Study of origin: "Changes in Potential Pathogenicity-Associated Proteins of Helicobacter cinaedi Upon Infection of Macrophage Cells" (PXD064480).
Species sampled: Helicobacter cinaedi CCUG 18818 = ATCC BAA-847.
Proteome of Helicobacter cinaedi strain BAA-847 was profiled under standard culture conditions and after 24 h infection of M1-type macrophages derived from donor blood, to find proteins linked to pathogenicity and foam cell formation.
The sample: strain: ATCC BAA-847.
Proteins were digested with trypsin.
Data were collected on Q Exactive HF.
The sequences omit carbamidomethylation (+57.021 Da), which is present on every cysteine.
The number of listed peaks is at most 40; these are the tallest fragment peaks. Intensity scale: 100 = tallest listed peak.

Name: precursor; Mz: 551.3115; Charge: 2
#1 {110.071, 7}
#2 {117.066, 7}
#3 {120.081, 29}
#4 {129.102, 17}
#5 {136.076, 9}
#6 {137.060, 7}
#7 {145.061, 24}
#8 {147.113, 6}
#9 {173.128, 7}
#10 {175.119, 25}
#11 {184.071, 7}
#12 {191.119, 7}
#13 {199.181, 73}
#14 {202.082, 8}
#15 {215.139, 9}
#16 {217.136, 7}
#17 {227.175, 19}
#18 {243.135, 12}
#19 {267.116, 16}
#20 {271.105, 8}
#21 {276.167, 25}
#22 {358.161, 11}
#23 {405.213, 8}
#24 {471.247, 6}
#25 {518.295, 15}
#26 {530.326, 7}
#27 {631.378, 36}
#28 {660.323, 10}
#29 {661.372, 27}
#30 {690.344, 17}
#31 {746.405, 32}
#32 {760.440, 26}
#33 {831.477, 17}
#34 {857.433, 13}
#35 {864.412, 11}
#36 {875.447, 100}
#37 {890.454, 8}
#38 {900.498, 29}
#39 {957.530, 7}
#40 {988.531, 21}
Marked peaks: 175.119 (y1 +R), 276.167 (y2 +T), 405.213 (y3 +E), 518.295 (y4 +I), 631.378 (y5 +L), 746.405 (y6 +D), 875.447 (y7 +E), 988.531 (y8 +I), 227.175 (b2 +II), 471.247 (b4 +ED), 857.433 (y7-H2O), 199.181 (a2), 215.139 (internal IE-CO), 243.135 (internal IE), 358.161 (internal IED)
Putative peptide: IIEDLIETR
Reliability: firm
Could also be: none found
Modified residues: none
Mass error: +0.6 ppm
Share of listed intensity explained: 56%
Measured neutral mass: 1100.608 Da